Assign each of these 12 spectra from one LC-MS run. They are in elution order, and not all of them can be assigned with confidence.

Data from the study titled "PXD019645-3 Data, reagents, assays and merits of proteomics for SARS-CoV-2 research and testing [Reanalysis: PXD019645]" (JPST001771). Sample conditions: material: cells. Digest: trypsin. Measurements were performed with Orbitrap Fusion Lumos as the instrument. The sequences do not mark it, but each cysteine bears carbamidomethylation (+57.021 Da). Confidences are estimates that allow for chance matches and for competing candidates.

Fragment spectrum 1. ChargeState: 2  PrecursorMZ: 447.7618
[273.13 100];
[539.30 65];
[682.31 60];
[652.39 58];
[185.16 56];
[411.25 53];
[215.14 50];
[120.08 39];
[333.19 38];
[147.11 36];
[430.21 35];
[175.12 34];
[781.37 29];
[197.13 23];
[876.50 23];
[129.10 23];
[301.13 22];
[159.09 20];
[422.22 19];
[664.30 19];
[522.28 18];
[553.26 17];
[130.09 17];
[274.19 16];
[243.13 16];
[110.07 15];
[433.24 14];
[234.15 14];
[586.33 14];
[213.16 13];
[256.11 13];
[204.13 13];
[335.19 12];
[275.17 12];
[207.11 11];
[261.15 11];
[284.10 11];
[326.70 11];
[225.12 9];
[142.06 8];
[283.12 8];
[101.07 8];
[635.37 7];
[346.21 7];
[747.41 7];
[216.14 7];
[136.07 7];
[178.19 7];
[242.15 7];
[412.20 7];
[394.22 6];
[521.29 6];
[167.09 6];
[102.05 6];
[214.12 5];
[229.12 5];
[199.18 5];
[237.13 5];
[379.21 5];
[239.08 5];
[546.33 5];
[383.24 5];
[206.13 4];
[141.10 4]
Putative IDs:
  ELLQHVR: secure
Peak labels: 101.07 -> imm Q | 102.05 -> a1 | 110.07 -> imm H | 175.12 -> y1 | 215.14 -> a2 | 225.12 -> b2-H2O | 243.13 -> b2 | 274.19 -> y2 | 326.70 -> y5++ | 379.21 -> LQH internal | 383.24 -> y6++ | 394.22 -> y3-NH3 | 411.25 -> y3 | 521.29 -> y4-H2O | 522.28 -> y4-NH3 | 539.30 -> y4 | 635.37 -> y5-NH3 | 652.39 -> y5

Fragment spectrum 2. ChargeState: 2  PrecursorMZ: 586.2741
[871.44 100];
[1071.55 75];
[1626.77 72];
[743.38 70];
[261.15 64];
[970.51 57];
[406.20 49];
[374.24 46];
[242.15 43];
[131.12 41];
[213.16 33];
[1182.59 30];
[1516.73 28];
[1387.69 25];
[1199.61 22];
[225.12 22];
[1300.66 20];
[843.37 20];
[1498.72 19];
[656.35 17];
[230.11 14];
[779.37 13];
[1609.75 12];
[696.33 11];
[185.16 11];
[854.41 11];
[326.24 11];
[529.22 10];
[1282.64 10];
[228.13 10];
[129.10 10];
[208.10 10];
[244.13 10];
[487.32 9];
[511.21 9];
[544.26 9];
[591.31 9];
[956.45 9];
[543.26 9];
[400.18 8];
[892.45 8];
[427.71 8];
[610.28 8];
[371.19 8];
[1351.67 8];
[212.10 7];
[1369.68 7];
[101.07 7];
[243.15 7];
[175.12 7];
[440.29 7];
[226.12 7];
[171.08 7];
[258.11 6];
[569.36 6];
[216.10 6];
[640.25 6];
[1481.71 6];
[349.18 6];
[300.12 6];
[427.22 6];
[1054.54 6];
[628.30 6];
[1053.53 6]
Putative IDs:
  NTIM(ox)EQYTR: probable
Peak labels: 101.07 -> imm Q | 175.12 -> y1 | 216.10 -> b2 | 696.33 -> y5 | 779.37 -> y6-CH4SO | 843.37 -> y6 | 892.45 -> y7-CH4SO | 956.45 -> y7

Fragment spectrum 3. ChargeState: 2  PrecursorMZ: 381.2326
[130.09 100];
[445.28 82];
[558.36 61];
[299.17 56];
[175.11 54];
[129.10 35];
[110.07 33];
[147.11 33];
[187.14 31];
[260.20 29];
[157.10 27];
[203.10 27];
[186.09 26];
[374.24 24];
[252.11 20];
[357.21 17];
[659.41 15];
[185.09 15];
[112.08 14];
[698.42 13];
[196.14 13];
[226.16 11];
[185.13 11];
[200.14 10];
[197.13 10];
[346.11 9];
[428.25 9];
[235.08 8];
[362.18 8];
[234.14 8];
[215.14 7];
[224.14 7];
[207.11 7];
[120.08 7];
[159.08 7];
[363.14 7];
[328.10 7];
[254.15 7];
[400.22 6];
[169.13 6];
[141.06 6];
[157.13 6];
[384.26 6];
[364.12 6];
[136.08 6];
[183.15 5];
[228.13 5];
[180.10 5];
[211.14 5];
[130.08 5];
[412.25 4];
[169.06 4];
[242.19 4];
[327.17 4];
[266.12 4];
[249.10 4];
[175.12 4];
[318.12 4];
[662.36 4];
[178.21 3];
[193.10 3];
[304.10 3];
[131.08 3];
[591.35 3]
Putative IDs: no reliable match

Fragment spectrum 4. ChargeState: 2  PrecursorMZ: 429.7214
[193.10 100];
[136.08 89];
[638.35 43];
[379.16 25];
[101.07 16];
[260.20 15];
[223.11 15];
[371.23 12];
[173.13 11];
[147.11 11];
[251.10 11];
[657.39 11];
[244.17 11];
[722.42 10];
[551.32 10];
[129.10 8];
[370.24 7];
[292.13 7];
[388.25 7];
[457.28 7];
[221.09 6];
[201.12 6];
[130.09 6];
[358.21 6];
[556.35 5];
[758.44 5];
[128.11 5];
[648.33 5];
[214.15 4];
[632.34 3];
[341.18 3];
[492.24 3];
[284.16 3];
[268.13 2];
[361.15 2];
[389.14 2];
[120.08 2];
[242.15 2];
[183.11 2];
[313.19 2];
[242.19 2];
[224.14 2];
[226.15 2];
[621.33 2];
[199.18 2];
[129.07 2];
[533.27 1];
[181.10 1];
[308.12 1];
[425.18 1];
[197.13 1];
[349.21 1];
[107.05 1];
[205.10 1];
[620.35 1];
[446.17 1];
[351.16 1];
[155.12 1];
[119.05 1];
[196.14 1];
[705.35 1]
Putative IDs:
  GYSYQIK: probable
Peak labels: 101.07 -> imm Q | 129.10 -> y1-H2O | 130.09 -> y1-NH3 | 136.08 -> imm Y | 147.11 -> y1 | 193.10 -> a2 | 214.15 -> QI-CO internal | 221.09 -> b2 | 223.11 -> YS-CO internal | 242.15 -> QI internal | 242.19 -> y2-H2O | 251.10 -> YS internal | 260.20 -> y2 | 292.13 -> YQ internal | 308.12 -> b3 | 361.15 -> SYQ-H2O internal | 370.24 -> y3-H2O | 371.23 -> y3-NH3 | 379.16 -> SYQ internal | 388.25 -> y3 | 492.24 -> SYQI internal | 551.32 -> y4 | 621.33 -> y5-NH3 | 638.35 -> y5

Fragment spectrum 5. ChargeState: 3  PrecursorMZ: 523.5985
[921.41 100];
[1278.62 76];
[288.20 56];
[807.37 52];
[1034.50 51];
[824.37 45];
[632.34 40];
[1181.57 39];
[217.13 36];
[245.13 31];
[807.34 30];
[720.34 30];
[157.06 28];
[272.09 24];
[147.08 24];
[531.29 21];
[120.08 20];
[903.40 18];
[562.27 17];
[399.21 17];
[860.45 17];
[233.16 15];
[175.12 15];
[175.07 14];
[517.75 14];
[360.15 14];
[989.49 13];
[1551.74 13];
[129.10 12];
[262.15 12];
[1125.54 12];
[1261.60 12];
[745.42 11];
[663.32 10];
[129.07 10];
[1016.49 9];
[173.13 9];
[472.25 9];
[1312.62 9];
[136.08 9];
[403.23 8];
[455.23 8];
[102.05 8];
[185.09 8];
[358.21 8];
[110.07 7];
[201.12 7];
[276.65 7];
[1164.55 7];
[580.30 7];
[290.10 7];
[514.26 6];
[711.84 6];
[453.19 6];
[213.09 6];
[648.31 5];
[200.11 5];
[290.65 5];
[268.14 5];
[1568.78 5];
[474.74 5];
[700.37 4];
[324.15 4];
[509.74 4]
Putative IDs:
  KQWHEDITQDLR: secure
Peak labels: 102.05 -> imm E | 110.07 -> imm H | 120.08 -> b2-H2O++ | 175.12 -> y1 | 288.20 -> y2 | 290.65 -> b4++ | 403.23 -> y3 | 514.26 -> y4-NH3 | 531.29 -> y4 | 580.30 -> b4 | 632.34 -> y5 | 648.31 -> y10-NH3++ | 711.84 -> y11-H2O++ | 745.42 -> y6 | 807.34 -> b6-NH3 | 824.37 -> b6 | 860.45 -> y7 | 989.49 -> y8 | 1312.62 -> y10 | 1568.78 -> p

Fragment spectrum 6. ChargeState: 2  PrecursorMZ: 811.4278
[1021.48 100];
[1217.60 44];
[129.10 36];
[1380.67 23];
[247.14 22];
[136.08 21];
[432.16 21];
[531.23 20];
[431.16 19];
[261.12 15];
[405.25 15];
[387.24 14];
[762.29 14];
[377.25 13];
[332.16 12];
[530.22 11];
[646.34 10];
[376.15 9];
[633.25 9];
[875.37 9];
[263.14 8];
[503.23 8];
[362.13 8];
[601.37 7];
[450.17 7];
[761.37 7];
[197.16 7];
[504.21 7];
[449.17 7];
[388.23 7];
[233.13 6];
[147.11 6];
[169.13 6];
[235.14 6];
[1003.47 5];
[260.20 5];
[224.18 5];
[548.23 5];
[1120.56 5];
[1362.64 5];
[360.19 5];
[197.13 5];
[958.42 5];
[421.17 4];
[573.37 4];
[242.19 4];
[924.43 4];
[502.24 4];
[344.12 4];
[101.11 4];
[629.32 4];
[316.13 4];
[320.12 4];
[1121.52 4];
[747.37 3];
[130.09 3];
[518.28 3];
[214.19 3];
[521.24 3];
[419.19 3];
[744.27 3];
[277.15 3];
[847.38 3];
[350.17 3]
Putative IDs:
  KIYPVPYDQEELK: secure
Peak labels: 101.11 -> a1 | 129.10 -> y1-H2O | 130.09 -> y1-NH3 | 136.08 -> imm Y | 147.11 -> y1 | 169.13 -> PV-CO internal | 197.13 -> PV internal | 214.19 -> a2 | 224.18 -> b2-H2O | 233.13 -> YP-CO internal | 242.19 -> b2 | 260.20 -> y2 | 261.12 -> YP internal | 277.15 -> IY internal | 360.19 -> YPV internal | 376.15 -> PYD internal | 377.25 -> a3 | 387.24 -> b3-H2O | 388.23 -> b3-NH3 | 405.25 -> b3 | 502.24 -> y8-H2O++ | 504.21 -> PYDQ internal | 518.28 -> y4 | 573.37 -> a5 | 601.37 -> b5 | 629.32 -> y5-NH3 | 633.25 -> PYDQE internal | 646.34 -> y5 | 761.37 -> y6 | 924.43 -> y7 | 1003.47 -> y8-H2O | 1021.48 -> y8 | 1120.56 -> y9 | 1217.60 -> y10 | 1362.64 -> b11 | 1380.67 -> y11

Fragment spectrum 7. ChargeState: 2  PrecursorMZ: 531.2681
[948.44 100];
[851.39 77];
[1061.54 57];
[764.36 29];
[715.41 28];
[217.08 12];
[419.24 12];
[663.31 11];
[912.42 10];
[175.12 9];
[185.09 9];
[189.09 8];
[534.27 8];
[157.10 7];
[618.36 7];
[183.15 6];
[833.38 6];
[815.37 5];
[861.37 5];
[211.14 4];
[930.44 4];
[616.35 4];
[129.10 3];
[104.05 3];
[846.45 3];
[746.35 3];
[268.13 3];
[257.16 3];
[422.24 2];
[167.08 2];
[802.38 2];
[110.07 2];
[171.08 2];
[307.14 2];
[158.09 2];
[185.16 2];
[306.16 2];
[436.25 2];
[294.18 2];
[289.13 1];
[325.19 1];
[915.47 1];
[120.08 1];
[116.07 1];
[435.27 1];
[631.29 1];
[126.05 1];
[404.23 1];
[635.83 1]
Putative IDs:
  IPSTEDLMR: secure
Peak labels: 104.05 -> imm M | 157.10 -> PS-CO internal | 158.09 -> y1-NH3 | 167.08 -> PS-H2O internal | 171.08 -> ST-H2O internal | 175.12 -> y1 | 183.15 -> a2 | 185.09 -> PS internal | 189.09 -> ST internal | 211.14 -> b2 | 289.13 -> y2-NH3 | 306.16 -> y2 | 419.24 -> y3 | 534.27 -> y4 | 663.31 -> y5 | 746.35 -> y6-H2O | 764.36 -> y6 | 833.38 -> y7-H2O | 851.39 -> y7 | 930.44 -> y8-H2O | 948.44 -> y8

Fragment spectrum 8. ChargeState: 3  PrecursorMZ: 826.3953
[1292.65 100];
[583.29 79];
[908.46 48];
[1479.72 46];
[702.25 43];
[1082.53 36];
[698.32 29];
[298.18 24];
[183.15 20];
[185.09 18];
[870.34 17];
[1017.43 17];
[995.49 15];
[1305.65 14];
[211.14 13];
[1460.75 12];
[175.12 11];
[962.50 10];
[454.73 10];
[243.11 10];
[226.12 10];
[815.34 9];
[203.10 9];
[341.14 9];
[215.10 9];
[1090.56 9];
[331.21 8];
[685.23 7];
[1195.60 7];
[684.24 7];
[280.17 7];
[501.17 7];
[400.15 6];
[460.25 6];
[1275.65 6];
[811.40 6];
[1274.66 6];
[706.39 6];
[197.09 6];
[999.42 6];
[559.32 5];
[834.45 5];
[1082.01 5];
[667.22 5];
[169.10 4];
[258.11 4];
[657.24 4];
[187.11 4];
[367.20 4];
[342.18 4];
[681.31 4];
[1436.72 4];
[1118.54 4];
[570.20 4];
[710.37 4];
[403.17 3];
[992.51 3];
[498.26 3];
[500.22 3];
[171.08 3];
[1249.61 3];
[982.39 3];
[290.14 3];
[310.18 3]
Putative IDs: no reliable match

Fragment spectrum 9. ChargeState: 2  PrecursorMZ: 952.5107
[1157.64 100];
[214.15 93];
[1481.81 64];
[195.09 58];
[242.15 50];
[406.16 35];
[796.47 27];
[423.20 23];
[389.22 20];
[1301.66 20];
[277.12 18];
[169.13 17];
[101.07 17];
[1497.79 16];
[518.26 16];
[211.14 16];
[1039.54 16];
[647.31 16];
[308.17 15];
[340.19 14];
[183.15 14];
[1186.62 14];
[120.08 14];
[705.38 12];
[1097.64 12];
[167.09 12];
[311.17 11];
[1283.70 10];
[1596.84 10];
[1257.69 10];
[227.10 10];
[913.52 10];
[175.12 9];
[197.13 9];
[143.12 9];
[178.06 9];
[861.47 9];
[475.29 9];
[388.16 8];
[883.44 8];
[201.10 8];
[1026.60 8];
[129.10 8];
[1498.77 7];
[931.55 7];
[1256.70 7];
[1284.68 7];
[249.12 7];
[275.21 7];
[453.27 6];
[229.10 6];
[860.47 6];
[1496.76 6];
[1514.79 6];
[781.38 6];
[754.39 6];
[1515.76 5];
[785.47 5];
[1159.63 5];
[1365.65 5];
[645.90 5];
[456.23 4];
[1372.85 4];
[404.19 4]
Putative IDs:
  GHLDPTWALQQLQQLR: secure
Peak labels: 101.07 -> imm Q | 167.09 -> a2 | 175.12 -> y1 | 195.09 -> b2 | 308.17 -> b3 | 423.20 -> b4 | 456.23 -> PTWA internal | 785.47 -> y6 | 913.52 -> y7 | 1026.60 -> y8 | 1097.64 -> y9 | 1283.70 -> y10 | 1481.81 -> y12 | 1596.84 -> y13

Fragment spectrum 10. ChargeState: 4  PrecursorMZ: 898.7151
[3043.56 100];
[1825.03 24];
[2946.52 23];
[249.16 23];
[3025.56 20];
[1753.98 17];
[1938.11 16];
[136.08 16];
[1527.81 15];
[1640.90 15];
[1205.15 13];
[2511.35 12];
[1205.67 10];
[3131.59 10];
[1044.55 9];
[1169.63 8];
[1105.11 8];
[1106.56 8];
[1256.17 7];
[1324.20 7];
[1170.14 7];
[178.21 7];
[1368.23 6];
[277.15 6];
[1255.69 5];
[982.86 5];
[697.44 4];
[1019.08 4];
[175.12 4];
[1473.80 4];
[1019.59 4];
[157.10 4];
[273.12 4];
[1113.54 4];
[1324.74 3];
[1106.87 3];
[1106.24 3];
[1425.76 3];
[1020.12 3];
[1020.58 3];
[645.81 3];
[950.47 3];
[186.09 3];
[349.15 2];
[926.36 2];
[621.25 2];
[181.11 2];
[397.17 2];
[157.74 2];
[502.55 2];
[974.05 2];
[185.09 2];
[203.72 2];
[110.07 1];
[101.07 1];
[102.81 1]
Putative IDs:
  LYGQSPPDSHTAEGDVLALLSICQWRPQALLR: secure
Peak labels: 101.07 -> imm Q | 110.07 -> imm H | 136.08 -> imm Y | 157.10 -> SP-CO internal | 175.12 -> y1 | 185.09 -> SP internal | 186.09 -> GQ internal | 249.16 -> a2 | 273.12 -> GQS internal | 277.15 -> b2 | 349.15 -> YGQ internal | 397.17 -> SPPD internal | 697.44 -> y6 | 982.86 -> y26+++ | 1019.08 -> y17++ | 1105.11 -> y19++ | 1169.63 -> y20++ | 1205.15 -> y21++ | 1255.69 -> y22++ | 1324.20 -> y23++ | 1527.81 -> y12 | 1640.90 -> y13 | 1753.98 -> y14 | 1825.03 -> y15 | 1938.11 -> y16 | 2946.52 -> y26 | 3025.56 -> y27-H2O | 3043.56 -> y27

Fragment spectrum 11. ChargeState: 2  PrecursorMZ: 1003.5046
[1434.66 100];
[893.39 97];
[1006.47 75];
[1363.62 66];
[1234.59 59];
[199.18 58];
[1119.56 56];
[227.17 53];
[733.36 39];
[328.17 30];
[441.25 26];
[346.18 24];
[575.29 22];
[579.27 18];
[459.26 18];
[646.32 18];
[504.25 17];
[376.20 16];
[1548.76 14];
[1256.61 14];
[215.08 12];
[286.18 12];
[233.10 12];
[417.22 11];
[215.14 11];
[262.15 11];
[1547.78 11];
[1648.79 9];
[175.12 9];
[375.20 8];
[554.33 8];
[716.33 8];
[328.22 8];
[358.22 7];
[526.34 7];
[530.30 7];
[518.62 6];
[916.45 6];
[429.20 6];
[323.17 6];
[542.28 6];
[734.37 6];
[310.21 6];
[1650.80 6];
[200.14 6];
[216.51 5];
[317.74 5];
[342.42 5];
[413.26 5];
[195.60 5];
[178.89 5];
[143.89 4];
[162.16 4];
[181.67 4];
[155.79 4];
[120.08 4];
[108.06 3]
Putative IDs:
  IIMTLAEDLLCSAAQNSR: secure
Peak labels: 175.12 -> y1 | 199.18 -> a2 | 215.08 -> MT-H2O internal | 215.14 -> TL internal | 227.17 -> b2 | 233.10 -> MT internal | 262.15 -> y2 | 286.18 -> TLA internal | 328.17 -> IMT-H2O internal | 346.18 -> IMT internal | 358.22 -> b3 | 376.20 -> y3 | 417.22 -> MTLA internal | 429.20 -> LAED internal | 441.25 -> b4-H2O | 459.26 -> b4 | 504.25 -> y4 | 554.33 -> b5-H2O | 575.29 -> y5 | 646.32 -> y6 | 716.33 -> y7-NH3 | 733.36 -> y7 | 893.39 -> y8 | 1006.47 -> y9 | 1119.56 -> y10 | 1234.59 -> y11 | 1363.62 -> y12 | 1434.66 -> y13 | 1648.79 -> y15

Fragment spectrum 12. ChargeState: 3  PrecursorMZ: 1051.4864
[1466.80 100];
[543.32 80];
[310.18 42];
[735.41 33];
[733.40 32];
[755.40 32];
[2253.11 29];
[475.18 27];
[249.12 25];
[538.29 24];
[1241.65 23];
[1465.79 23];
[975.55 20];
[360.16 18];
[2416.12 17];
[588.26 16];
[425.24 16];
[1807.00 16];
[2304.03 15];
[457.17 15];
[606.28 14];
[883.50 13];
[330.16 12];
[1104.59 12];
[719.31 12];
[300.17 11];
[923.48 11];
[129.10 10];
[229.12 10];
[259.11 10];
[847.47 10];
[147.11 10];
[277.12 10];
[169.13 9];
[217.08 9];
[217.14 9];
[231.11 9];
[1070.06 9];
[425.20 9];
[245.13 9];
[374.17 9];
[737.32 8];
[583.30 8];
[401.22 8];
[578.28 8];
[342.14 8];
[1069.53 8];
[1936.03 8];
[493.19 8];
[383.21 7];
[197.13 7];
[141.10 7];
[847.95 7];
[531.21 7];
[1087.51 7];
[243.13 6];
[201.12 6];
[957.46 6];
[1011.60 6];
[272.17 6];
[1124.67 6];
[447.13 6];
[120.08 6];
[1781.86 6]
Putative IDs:
  EFTDLMIEMEDQTNDVHEAGIPVLDYK: secure
Peak labels: 120.08 -> imm F | 129.10 -> y1-H2O | 147.11 -> y1 | 249.12 -> a2 | 259.11 -> b2-H2O | 277.12 -> b2 | 310.18 -> y2 | 330.16 -> TDL internal | 360.16 -> b3-H2O | 374.17 -> MIE internal | 425.20 -> y3 | 425.24 -> PVLD internal | 475.18 -> b4-H2O | 493.19 -> b4 | 538.29 -> y4 | 578.28 -> a5 | 588.26 -> b5-H2O | 606.28 -> b5 | 719.31 -> b6-H2O | 737.32 -> b6 | 957.46 -> y17++ | 975.55 -> y9 | 1087.51 -> y19++ | 1104.59 -> y10 | 1241.65 -> y11 | 1781.86 -> y16-NH3 | 2416.12 -> y21